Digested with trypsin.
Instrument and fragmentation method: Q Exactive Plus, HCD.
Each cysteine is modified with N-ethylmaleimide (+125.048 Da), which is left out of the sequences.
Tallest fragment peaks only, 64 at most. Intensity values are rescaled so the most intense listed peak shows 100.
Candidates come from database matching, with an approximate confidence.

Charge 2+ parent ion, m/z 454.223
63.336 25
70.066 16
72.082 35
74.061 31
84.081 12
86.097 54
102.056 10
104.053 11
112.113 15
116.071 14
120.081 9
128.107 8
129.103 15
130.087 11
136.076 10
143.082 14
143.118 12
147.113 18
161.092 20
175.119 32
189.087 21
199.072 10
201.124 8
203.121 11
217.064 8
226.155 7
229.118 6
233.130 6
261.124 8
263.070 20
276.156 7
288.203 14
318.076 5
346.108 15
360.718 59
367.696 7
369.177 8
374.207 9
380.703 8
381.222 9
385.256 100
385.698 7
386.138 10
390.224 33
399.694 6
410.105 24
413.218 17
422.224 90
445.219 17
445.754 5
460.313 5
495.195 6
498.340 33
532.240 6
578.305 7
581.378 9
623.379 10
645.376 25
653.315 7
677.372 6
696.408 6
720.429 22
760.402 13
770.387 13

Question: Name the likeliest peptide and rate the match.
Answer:
  M[Oxidation]DM[Oxidation]LPLR	99%

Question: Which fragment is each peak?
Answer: imm P (70.07), imm L/I (86.10), imm M (104.05), y1 (175.12), b2-CH4SO (199.07), b2 (263.07), y2 (288.20), b3-CH4SO (346.11), y6^2 (380.70), y3 (385.26), b3 (410.11), p-CH4SO^2 (422.22), p-H2O^2 (445.22), y4 (498.34), y5-CH4SO (581.38), y5 (645.38), y6-CH4SO (696.41), y6 (760.40)

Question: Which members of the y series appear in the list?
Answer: y1, y2, y3, y4, y5 and y6.

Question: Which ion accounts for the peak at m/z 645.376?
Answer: The m/z 645.376 peak is y5, meaning the last 5 residues (MLPLR), charge 1+.

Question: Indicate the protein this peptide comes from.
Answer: Nuclear protein localization protein 4 homolog (Npl4, Q9VBP9), residues 552 to 558.